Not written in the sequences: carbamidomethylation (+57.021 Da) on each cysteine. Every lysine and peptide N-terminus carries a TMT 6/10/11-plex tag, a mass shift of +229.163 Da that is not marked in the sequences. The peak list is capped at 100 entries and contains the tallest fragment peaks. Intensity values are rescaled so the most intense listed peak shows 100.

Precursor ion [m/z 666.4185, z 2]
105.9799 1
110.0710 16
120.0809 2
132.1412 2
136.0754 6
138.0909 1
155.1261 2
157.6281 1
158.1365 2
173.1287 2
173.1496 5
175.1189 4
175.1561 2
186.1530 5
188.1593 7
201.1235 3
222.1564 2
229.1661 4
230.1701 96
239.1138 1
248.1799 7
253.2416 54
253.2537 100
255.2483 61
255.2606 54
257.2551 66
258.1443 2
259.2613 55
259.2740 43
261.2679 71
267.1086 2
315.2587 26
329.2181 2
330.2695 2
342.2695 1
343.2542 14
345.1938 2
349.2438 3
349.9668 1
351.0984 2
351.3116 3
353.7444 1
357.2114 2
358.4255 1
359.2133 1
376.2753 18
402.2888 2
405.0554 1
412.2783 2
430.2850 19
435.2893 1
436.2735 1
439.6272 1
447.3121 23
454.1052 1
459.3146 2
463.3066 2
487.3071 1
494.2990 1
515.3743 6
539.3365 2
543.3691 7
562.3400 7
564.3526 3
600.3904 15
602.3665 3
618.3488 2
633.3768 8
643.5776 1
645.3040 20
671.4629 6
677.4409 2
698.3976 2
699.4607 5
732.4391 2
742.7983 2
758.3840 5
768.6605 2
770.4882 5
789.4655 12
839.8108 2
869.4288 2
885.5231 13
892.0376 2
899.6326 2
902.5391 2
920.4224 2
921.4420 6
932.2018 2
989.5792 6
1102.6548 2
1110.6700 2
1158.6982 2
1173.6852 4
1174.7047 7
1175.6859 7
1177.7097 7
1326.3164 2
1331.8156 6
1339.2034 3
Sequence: ISLGVADAK
Est. probability: 99%
Other contenders: none found
Molecular formula: C54[13C]8H108N12[15N]2O17
Precursor error: -0.1 ppm
Cleavages seen: 8 of 8
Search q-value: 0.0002
Measured neutral mass: 1330.822 Da
Stretches of unproven order: none
Assignments:
- 230.17: intact tag
- 315.26: a1
- 343.25: b1
- 376.28: y1
- 402.29: a2
- 412.28: b2-H2O
- 430.29: b2
- 447.31: y2
- 515.37: a3
- 543.37: b3
- 562.34: y3
- 600.39: b4
- 633.38: y4
- 671.46: a5
- 699.46: b5
- 732.44: y5
- 770.49: b6
- 789.47: y6
- 885.52: b7
- 989.58: y8
Probably mixed in: EGNDLYHEMITSK, 3+, precursor 665.68. Ions: y2 463.31, y3 564.35, b4 645.30, y4 677.44, b5 758.38

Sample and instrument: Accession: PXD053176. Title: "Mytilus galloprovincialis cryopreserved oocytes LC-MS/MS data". The sample under study is from Mytilus galloprovincialis. Experimental condition: material: oocytes; multiplexed conditions: seawater control, DMSO 1.5 M, ethylene glycol 1.5 M, each cryoprotectant with flash freezing or monitored slow freezing; fraction: 6. Protein cleavage by trypsin. Instrument: LTQ Orbitrap Elite.